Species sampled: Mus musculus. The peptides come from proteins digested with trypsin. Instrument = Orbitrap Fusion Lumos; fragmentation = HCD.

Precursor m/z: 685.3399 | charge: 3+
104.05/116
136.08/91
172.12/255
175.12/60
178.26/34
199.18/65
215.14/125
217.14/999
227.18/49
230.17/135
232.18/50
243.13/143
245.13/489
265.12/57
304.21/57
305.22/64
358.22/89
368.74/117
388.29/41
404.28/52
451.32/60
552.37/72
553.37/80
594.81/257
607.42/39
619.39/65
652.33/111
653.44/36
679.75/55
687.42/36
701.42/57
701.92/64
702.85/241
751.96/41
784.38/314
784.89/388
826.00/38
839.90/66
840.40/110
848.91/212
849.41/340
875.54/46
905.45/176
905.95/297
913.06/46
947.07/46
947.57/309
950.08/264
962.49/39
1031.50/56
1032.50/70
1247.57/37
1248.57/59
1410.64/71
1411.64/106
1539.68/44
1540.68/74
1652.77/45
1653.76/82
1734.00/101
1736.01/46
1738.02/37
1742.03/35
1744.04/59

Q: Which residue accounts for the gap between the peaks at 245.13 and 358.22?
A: Between the peaks lies a gap of 113.09, matching leucine or isoleucine (L/I), for which the residue mass is 113.08.

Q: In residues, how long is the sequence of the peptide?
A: 14 residues in total.

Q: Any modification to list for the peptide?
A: Yes. To be listed: a TMTpro tag on K13.

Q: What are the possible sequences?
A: MLLEYTDSSYDEK(+304.21)R - 0.99

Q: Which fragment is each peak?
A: y1 at 175.12; y2 at 607.42; y2^2 at 304.21; y3^2 at 368.74; y7^2 at 594.81; y8^2 at 652.33; y9^2 at 702.85; y10^2 at 784.38; y11^2 at 848.91; y12^2 at 905.45; b2 at 245.13; b3 at 358.22; y11-H2O^2 at 839.90; a2 at 217.14; LL-CO internal at 199.18; LE-CO internal at 215.14; LL internal at 227.18; LE internal at 243.13; YT internal at 265.12; M immonium at 104.05; Y immonium at 136.08; cleaved tag at 305.22; y10^2 13C at 784.89; y11-H2O^2 13C at 840.40; y11^2 13C at 849.41; y12^2 13C at 905.95

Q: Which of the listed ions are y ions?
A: y1, y2, y3, y7, y8, y9, y10, y11 and y12.

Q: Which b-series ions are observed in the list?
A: b2 and b3.

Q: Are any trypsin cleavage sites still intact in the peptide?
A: 1 missed, following K13.